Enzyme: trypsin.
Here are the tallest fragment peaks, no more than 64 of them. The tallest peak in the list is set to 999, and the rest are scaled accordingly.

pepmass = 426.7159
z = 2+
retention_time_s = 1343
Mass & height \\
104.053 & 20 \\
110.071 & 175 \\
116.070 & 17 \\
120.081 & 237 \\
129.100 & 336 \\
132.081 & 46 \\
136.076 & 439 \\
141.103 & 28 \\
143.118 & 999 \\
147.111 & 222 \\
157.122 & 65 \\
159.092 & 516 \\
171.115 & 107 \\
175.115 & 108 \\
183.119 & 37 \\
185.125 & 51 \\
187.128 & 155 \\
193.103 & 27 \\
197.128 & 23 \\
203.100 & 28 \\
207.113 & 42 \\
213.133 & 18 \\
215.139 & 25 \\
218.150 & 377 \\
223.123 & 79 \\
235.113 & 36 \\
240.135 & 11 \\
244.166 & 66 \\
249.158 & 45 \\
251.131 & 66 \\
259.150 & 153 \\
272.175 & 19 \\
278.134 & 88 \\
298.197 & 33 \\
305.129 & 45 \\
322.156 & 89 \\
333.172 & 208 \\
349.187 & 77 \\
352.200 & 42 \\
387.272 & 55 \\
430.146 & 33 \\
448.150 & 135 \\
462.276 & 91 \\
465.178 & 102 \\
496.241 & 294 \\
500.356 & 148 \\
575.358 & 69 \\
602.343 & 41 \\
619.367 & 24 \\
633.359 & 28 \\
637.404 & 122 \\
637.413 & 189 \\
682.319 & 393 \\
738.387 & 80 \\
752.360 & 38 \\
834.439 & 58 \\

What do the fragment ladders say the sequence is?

Neutral mass 851.417 Da (precursor m/z 426.7159, 2+).

y ions in order from the C-terminus, measured from water plus a proton (19.018):
y1 147.111: +128.093 = K
y2 218.150: +71.039 = A
y3 333.172: +115.022 = D
y4 496.241: +163.069 = Y
y5 682.319: +186.078 = W
Whole peptide (MH+) minus the last y ion: 170.11 = perhaps A + V, or G + L/I (order unknown)

Combined: <170.11>WYDAK. These steps give only the mass of each gap.

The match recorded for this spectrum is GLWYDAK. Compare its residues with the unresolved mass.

170.11 = GL (calculated 170.106)
Whole peptide: calculated 851.418 Da, measured 851.417.

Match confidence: 95%
Peaks accounted for:
m/z 147.11: y1+
m/z 218.15: y2+
m/z 333.17: y3+
m/z 496.24: y4+
m/z 682.32: y5+
m/z 171.12: b2+
m/z 143.12: a2+
m/z 465.18: internal WYD
m/z 136.08: imm(Y)
m/z 159.09: imm(W)